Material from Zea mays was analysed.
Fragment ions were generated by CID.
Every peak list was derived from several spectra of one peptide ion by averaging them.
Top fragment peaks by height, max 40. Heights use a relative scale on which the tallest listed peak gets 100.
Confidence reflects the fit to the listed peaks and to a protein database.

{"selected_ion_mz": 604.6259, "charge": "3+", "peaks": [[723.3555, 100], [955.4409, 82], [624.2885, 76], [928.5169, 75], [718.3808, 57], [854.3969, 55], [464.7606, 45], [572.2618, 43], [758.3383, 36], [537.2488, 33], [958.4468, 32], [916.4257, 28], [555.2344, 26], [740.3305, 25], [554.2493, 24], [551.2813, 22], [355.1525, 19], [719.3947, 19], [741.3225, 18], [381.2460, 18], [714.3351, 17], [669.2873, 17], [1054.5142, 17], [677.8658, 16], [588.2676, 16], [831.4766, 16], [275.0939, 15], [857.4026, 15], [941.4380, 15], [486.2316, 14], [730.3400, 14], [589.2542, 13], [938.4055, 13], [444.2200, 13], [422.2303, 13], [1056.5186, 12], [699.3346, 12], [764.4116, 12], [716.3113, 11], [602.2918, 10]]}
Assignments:
- y6, 723.3555
- y8, 955.4409
- y5, 624.2885
- y7, 854.3969
- b6, 572.2618
- b7, 758.3383
- b9, 958.4468
- b6-NH3, 555.2344
- b7-H2O, 740.3305
- b6-H2O, 554.2493
- b4-NH3, 355.1525
- b7-H2O 13C, 741.3225
- y9, 1054.5142
- b8, 857.4026
- int AEWV, 486.2316
- a7, 730.3400
- y8-NH3, 938.4055
- y3, 422.2303
Possible peptides:
#1 QATAAEWVTMVSDFQK 99%
Intensity explained: 56%; Order not fixed by the main ion series: Q1-E6, S12-D13, F14-K16